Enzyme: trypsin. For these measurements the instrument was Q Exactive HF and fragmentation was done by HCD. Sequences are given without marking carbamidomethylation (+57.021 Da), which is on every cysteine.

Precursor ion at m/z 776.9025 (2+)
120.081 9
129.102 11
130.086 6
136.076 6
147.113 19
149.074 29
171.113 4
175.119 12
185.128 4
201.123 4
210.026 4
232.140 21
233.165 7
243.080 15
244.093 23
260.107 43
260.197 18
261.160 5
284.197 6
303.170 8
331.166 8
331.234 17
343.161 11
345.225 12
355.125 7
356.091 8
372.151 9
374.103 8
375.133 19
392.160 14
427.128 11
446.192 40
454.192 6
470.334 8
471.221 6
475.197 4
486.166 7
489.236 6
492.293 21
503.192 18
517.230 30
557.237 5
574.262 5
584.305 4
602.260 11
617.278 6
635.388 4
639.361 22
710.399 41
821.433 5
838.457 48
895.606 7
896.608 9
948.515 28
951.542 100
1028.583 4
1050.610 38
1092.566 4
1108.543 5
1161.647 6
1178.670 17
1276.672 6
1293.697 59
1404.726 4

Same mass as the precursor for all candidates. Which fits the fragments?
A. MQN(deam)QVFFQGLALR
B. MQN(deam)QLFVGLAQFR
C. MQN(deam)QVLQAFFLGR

Choice C, MQN(deam)QVLQAFFLGR. Matched b and y ions by option: 9 for A, 7 for B and 15 for C.

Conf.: 99%
Peak labels: y1 = 175.119 | y2 = 232.140 | y3 = 345.225 | y4 = 492.293 | y5 = 639.361 | y6 = 710.399 | y7 = 838.457 | y8 = 951.542 | y9 = 1050.610 | y10 = 1178.670 | y11 = 1293.697 | b2 = 260.107 | b3 = 375.133 | b4 = 503.192 | b5 = 602.260 | y7-NH3 = 821.433 | y10-NH3 = 1161.647 | y11-NH3 = 1276.672 | y12-NH3 = 1404.726 | b2-NH3 = 243.080 | b4-NH3 = 486.166 | a4 = 475.197 | a5 = 574.262 | internal LG = 171.113 | internal FL-CO = 233.165 | internal QN(deam) = 244.093 | internal FL = 261.160 | internal N(deam)QV = 343.161 | internal QN(deam)Q = 372.151 | internal QN(deam)QV = 471.221 | F immonium = 120.081